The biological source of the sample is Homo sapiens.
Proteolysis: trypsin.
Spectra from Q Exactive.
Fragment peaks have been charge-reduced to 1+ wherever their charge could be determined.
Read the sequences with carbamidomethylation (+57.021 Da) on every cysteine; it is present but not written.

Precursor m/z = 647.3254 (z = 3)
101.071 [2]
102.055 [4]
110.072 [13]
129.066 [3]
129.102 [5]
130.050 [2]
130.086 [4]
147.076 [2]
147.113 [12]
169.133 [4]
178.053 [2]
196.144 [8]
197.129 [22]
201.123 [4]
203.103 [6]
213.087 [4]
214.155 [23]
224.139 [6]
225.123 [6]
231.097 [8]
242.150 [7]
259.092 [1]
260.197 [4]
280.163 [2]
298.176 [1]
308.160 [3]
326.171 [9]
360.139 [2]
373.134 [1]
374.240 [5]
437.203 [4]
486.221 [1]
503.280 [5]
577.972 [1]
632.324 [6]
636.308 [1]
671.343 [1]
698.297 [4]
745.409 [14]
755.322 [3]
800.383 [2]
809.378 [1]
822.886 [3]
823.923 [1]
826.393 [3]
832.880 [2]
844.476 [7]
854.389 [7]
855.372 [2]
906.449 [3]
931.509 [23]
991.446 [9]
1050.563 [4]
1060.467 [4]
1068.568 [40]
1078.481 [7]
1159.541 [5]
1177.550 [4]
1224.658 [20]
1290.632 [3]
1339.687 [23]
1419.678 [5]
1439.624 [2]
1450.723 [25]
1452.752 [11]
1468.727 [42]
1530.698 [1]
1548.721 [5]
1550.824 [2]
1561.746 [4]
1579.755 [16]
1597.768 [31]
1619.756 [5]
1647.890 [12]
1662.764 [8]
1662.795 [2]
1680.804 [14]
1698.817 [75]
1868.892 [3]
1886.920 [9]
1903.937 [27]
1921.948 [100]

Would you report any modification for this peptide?
No, nothing to report.

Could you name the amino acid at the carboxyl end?
Lysine (K)

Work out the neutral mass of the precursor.
The neutral mass is 1938.954 Da, from (m/z − 1.00728) × 3.

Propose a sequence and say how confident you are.
QLTEEDGVHSVIEENIK (very high)

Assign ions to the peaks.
{"y1": 147.113, "y2": 260.197, "y3": 374.240, "y4": 503.280, "y5": 632.324, "y6": 745.409, "y7": 844.476, "y8": 931.509, "y9": 1068.568, "y11": 1224.658, "y12": 1339.687, "y13": 1468.727, "y14": 1597.768, "y15": 1698.817, "y16++": 906.449, "b2": 242.150, "y1-H2O": 129.102, "y1-NH3": 130.086, "y9-H2O": 1050.563, "y13-H2O": 1450.723, "y14-H2O": 1579.755, "b2-H2O": 224.139, "b2-NH3": 225.123, "b3-NH3": 326.171, "b6-H2O": 698.297, "b7-H2O": 755.322, "b8-H2O": 854.389, "b8-NH3": 855.372, "b9-H2O": 991.446, "b10-H2O": 1078.481, "b11-H2O": 1177.550, "b12-H2O": 1290.632, "b13-H2O": 1419.678, "b14-H2O": 1548.721, "b15-H2O": 1662.764, "a1": 101.071, "a2": 214.155, "int. TE-CO": 203.103, "int. TE-H2O": 213.087, "int. TE": 231.097, "int. EE": 259.092, "int. TEE": 360.139, "int. EEN": 373.134, "int. IEEN": 486.221, "imm(E)": 102.055, "imm(H)": 110.072}

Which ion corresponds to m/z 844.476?
The ion y7 gives the peak at m/z 844.476; it corresponds to the last 7 residues (VIEENIK), charge 1+.

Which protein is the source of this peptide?
Acetyl-CoA carboxylase 1 (ACACA, Q13085), residues 2277 to 2293.